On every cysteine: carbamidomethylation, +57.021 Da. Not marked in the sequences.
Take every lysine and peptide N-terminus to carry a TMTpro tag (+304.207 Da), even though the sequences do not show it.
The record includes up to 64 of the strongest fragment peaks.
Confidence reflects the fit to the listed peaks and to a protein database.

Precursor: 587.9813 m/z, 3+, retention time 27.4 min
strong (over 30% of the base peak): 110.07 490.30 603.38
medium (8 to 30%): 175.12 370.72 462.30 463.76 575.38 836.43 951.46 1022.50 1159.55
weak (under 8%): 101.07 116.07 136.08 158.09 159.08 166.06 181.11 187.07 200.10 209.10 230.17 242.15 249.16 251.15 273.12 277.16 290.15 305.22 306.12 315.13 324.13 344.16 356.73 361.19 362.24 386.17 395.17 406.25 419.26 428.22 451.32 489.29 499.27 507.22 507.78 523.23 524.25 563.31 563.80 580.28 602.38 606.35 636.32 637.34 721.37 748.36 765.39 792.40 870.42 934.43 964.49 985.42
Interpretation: GGALHADAQLYADR - 99%
Molecular formula: C70[13C]7H121N21[15N]2O24
Calculated monoisotopic mass: 1760.9130 Da
Mass error: +5.1 ppm
Cleavages seen: 13 of 13
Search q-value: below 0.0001
Protein match: Calcium-dependent secretion activator 2 (Cadps2, Q8BYR5)
Organism: Mus musculus
Order taken from the database: none
Peak labels: [(175.12, "y1"), (290.15, "y2"), (361.19, "y3"), (524.25, "y4"), (637.34, "y5"), (765.39, "y6"), (836.43, "y7"), (951.46, "y8"), (1022.50, "y9"), (1159.55, "y10"), (580.28, "y10²⁺"), (362.24, "b1"), (419.26, "b2"), (490.30, "b3"), (603.38, "b4"), (370.72, "b5²⁺"), (406.25, "b6²⁺"), (463.76, "b7²⁺"), (499.27, "b8²⁺"), (563.31, "b9²⁺"), (158.09, "y1-NH3"), (273.12, "y2-NH3"), (344.16, "y3-NH3"), (507.22, "y4-NH3"), (748.36, "y6-NH3"), (934.43, "y8-NH3"), (462.30, "a3"), (575.38, "a4"), (159.08, "AD-CO internal"), (181.11, "HA-CO internal"), (187.07, "AD internal"), (200.10, "AQ internal"), (209.10, "HA internal"), (242.15, "QL internal"), (249.16, "LY-CO internal"), (251.15, "LH internal"), (277.16, "LY internal"), (315.13, "DAQ internal"), (324.13, "HAD internal"), (386.17, "ADAQ internal"), (428.22, "DAQL internal"), (101.07, "Q immonium"), (110.07, "H immonium"), (136.08, "Y immonium"), (305.22, "intact tag")]

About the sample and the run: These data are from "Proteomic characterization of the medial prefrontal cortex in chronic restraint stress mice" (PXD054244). The sample derives from Mus musculus. Sample details: material: medial prefrontal cortex. The enzyme used for digestion was trypsin. Acquisition was done on Orbitrap Fusion Lumos.